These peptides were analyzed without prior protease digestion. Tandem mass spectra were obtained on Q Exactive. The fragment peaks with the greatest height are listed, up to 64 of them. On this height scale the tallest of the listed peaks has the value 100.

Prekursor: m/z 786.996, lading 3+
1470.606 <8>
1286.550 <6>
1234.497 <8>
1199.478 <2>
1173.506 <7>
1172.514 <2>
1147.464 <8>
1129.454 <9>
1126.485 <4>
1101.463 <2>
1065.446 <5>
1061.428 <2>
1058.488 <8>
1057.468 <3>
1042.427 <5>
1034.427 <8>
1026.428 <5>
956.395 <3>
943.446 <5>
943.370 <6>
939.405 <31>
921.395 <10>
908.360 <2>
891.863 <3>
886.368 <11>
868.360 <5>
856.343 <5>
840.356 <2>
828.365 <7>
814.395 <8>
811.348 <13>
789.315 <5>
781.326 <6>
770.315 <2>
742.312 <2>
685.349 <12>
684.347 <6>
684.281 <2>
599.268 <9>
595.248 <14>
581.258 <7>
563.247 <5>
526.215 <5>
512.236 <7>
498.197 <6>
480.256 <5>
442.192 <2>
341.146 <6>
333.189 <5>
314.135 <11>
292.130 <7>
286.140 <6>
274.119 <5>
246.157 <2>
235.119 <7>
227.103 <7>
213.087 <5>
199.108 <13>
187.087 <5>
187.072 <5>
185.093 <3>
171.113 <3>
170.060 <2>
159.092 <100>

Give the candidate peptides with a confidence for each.
TPSPESPDQWSSSSPHSASDWS - 99%

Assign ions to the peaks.
159.092 Imm-W | 171.113 a2 | 185.093 int PS | 199.108 b2 | 213.087 int PD | 227.103 int PE | 235.119 int PH | 274.119 y2-H2O | 286.140 b3 | 292.130 y2 | 314.135 int SPE | 341.146 int PDQ | 512.236 b5 | 526.215 int PESPD | 581.258 b6-H2O | 595.248 int PHSASD | 599.268 b6 | 781.326 p-NH3 3+ | 789.315 y7 | 811.348 b8 | 868.360 y8-H2O | 886.368 y8 | 921.395 b9-H2O | 939.405 b9 | 1034.427 b20 2+ | 1042.427 y10-H2O | 1147.464 y11 | 1234.497 y12

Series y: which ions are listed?
y2, y7, y8, y11 and y12.

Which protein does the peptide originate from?
Neurogenic locus notch homolog protein 2 (Notch2, O35516, Mus musculus), residues 2418 to 2439.

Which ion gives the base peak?
Peak m/z 159.092 -> Imm-W: the immonium ion of tryptophan.

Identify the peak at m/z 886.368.
At m/z 886.368: y8, corresponding to the last 8 residues (PHSASDWS), charge 1+.